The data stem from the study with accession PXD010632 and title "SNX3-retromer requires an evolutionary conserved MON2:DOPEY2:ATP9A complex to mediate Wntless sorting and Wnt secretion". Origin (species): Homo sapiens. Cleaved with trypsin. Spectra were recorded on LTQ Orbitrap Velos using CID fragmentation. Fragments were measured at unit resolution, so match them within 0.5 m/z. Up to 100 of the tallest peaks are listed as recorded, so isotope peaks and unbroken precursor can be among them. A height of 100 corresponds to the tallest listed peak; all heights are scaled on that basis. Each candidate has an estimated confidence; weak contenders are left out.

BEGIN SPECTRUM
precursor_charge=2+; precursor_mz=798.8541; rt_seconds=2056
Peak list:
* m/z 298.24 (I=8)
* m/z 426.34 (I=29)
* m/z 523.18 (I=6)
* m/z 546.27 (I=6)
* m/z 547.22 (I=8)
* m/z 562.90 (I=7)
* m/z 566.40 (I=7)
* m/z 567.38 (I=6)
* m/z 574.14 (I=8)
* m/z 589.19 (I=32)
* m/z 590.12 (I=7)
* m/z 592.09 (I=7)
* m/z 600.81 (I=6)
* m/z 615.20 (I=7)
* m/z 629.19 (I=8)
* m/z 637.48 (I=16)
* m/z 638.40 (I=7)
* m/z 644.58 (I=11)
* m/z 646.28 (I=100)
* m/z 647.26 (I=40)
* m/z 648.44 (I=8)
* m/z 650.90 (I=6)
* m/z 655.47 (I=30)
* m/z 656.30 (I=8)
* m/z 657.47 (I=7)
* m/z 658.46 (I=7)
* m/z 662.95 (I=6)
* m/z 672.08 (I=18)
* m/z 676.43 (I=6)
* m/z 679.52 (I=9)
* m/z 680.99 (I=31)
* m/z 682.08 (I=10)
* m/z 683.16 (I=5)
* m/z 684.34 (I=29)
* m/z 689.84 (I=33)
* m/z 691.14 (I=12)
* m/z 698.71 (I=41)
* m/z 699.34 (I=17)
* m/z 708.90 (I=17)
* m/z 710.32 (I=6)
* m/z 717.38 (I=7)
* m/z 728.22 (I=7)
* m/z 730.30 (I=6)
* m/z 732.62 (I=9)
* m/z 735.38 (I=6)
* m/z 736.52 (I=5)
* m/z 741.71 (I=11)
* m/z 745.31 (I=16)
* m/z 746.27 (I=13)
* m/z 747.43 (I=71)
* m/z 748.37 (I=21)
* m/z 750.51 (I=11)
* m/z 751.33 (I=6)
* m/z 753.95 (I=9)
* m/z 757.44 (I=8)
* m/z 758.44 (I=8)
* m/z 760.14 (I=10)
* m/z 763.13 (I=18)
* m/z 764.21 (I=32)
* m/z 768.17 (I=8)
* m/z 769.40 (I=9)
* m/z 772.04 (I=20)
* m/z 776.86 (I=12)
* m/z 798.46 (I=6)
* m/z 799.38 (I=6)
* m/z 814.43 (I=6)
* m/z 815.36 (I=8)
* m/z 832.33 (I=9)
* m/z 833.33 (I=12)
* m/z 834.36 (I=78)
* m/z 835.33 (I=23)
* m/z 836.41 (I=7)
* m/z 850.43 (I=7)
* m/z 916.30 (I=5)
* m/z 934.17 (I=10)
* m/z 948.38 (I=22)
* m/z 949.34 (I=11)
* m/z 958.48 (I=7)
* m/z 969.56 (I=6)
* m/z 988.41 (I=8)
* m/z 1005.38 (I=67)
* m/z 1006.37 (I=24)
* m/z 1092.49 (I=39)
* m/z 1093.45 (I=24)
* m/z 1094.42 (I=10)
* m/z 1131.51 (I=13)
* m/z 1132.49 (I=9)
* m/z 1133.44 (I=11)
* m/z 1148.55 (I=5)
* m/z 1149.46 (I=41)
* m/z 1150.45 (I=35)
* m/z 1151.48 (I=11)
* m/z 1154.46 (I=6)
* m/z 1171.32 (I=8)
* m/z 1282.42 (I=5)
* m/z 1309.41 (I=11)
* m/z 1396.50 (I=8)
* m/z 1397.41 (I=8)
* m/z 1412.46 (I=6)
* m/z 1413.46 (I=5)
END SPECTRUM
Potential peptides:
1. AESC[+57.0215]GSGNSTGYQIR[+10.0083] (prob. 0.99)
Mods: carbamidomethylation on C4 and a heavy SILAC label on R15
Molecular formula: C56[13C]6H99N17[15N]4O26S
Matched intensity: 59%
Backbone bonds with an ion: 13 of 14
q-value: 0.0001
Protein match: ATP-dependent DNA/RNA helicase DHX36 (DHX36, Q9H2U1)
Order not fixed by the main ion series: A1-E2
Peak annotations: 298.24 y2; 426.34 y3; 574.14 b6-H2O; 589.19 y4; 590.12 y4 isotope; 592.09 b6; 629.19 y5-NH3; 646.28 y5; 647.26 y5 isotope; 655.47 y12(2+); 689.84 y13-H2O(2+); 698.71 y13(2+); 730.30 y6-NH3; 747.43 y6; 748.37 y6 isotope; 763.13 b8; 834.36 y7; 835.33 y7 isotope; 934.17 b10-NH3; 948.38 y8; 949.34 y8 isotope; 988.41 y9-NH3; 1005.38 y9; 1006.37 y9 isotope; 1092.49 y10; 1093.45 y10 isotope; 1131.51 y11-H2O; 1149.46 y11; 1150.45 y11 isotope; 1154.46 b12-NH3; 1171.32 b12; 1282.42 b13-NH3; 1309.41 y12; 1396.50 y13; 1397.41 y13 isotope; 1412.46 b14; 1413.46 b14 isotope